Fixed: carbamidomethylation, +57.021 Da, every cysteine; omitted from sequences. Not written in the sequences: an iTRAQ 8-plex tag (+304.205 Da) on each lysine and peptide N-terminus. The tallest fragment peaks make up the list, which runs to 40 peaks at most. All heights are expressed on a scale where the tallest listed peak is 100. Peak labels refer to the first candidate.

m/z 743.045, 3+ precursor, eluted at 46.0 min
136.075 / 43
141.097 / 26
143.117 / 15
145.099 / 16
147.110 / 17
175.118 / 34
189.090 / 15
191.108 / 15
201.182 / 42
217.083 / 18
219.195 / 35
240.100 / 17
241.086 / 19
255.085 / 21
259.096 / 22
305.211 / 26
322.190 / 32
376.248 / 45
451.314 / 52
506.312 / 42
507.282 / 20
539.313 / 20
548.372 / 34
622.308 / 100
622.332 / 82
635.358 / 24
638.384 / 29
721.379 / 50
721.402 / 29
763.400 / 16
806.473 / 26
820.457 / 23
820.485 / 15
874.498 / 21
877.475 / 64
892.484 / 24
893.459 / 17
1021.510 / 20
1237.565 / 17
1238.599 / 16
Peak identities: {"y1": 175.118, "y2": 322.190, "y4": 506.312, "y5": 635.358, "y6": 763.400, "y8": 1021.510, "y10": 1237.565, "b1": 376.248, "b2": 507.282, "b3": 622.308, "b4": 721.379, "b5": 820.457, "b6": 877.475, "internal SE": 217.083, "whole tag": 305.211}
Best match: AMDVVGISEEEQEAIFR
Match confidence: 0.99
Monoisotopic mass: 2226.1145 Da

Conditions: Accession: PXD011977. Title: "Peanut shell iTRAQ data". Derived from Arachis hypogaea. Sample details: run type: fraction series; material: shell; extract: high-pH reversed-phase peptide fraction; itraq channels: mixed treatment conditions. The protease used was trypsin. Measured on TripleTOF 5600.